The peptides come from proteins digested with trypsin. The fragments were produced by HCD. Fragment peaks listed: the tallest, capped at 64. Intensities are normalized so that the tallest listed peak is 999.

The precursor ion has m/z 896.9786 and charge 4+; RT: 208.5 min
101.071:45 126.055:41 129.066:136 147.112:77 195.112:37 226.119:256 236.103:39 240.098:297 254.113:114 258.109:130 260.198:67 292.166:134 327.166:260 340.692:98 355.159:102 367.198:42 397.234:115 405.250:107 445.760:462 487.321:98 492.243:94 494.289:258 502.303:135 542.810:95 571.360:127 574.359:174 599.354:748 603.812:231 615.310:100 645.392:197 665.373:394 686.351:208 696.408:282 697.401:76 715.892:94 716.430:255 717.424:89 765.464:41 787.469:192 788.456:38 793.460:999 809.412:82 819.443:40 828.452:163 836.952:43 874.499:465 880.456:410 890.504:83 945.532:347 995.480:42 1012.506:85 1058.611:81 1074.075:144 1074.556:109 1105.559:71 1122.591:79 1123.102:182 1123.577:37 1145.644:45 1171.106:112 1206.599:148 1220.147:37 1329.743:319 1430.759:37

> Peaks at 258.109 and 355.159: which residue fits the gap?
Between the peaks lies a gap of 97.050, matching proline (P), for which the residue mass is 97.053.

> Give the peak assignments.
int. PPPPPL (599.354); y10 (874.499); y15 2+ (665.373); y11 (945.532); y15 (1329.743); b2-H2O (240.098); a3 (327.166); y8 (716.430); y7 (645.392); y9 (787.469); y24 2+ isotope (1123.102); y6 (574.359); y18 2+ (828.452); y23 2+ (1074.075); int. PPPPL (502.303); int. PPP (292.166); b2 (258.109); y25 2+ (1171.106); int. PPPL (405.250); b3 (355.159); int. PPPPPE (615.310); y5 (487.321); y16 2+ (715.892); int. PPPEA (492.243); y12 (1058.611); y24 2+ (1122.591); y1 (147.112); y2 (260.198); immonium Q (101.071); y13 (1145.644); y18-H2O 2+ (819.443); y16 (1430.759)

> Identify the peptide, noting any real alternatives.
* (ac)-SQPPPPPPPLPPPPPPPEAPQTPSSLASAAASGGLLK	0.99

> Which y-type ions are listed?
y1, y2, y5, y6, y7, y8, y9, y10, y11, y12, y13, y15, y16, y18, y23, y24 and y25.

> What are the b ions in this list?
b2 and b3.

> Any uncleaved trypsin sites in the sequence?
Missed cleavages: none.